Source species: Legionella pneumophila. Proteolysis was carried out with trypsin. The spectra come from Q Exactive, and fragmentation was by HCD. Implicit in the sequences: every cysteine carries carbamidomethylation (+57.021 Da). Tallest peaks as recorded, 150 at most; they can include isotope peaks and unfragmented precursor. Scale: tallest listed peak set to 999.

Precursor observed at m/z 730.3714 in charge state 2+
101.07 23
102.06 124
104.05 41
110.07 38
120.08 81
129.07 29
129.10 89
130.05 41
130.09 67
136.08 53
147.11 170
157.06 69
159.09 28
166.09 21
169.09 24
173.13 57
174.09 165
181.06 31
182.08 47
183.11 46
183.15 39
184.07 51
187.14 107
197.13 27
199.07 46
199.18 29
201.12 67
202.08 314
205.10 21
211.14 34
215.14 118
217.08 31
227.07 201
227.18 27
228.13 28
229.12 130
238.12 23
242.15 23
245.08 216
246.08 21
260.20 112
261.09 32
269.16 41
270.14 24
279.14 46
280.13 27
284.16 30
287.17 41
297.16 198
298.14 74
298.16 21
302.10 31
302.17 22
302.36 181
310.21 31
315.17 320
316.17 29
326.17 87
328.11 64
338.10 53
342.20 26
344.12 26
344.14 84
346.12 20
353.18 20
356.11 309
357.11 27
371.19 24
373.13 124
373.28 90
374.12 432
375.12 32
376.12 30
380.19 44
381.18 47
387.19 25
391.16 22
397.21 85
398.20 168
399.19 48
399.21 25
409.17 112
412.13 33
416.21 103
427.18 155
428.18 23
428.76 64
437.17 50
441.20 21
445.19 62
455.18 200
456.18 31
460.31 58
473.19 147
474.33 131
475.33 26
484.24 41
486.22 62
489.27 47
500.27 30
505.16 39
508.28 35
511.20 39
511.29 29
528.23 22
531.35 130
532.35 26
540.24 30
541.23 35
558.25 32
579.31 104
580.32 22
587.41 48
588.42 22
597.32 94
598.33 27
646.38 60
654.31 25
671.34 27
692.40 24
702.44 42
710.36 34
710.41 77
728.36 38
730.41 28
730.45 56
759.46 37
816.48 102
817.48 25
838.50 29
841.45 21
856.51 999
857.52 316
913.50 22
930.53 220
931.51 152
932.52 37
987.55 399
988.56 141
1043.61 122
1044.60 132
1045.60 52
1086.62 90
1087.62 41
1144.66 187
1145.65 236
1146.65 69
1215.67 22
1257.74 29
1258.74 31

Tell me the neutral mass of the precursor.
1458.728 Da. Working: subtract the proton mass 1.00728 from the m/z, then multiply by 2.

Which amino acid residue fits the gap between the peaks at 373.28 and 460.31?
A difference of 87.03 is observed; it matches serine (S), residue mass 87.03.

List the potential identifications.
EDEVMPLDASLIK, 0.99

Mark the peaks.
147.11 is y1+, 260.20 is y2+, 373.28 is y3+, 460.31 is y4+, 531.35 is y5+, 646.38 is y6+, 759.46 is y7+, 856.51 is y8+, 428.76 is y8++, 987.55 is y9+, 1086.62 is y10+, 1215.67 is y11+, 245.08 is b2+, 374.12 is b3+, 473.19 is b4+, 129.10 is y1-H2O+, 130.09 is y1-NH3+, 838.50 is y8-H2O+, 227.07 is b2-H2O+, 356.11 is b3-H2O+, 455.18 is b4-H2O+, 102.06 is a1+, 217.08 is a2+, 346.12 is a3+, 445.19 is a4+, 326.17 is internal-PLD, 344.14 is internal-DEV, 387.19 is internal-LDAS, 397.21 is internal-PLDA, 484.24 is internal-PLDAS, 597.32 is internal-PLDASL, 104.05 is Imm-M, 246.08 is b2+ isotope, 357.11 is b3-H2O+ isotope, 375.12 is b3+ isotope, 456.18 is b4-H2O+ isotope, 532.35 is y5+ isotope, 598.33 is internal-PLDASL isotope, 857.52 is y8+ isotope, 988.56 is y9+ isotope, 1087.62 is y10+ isotope

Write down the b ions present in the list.
b2, b3 and b4.

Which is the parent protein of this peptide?
Putative copper efflux ATPase (copA2, Q8RNQ3), residues 836 to 848; number of other genes with the same peptide: 1.

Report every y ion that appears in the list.
y1, y2, y3, y4, y5, y6, y7, y8, y9, y10 and y11.

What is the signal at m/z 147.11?
It is y1+ at m/z 147.11: the last residue (K), charge 1+.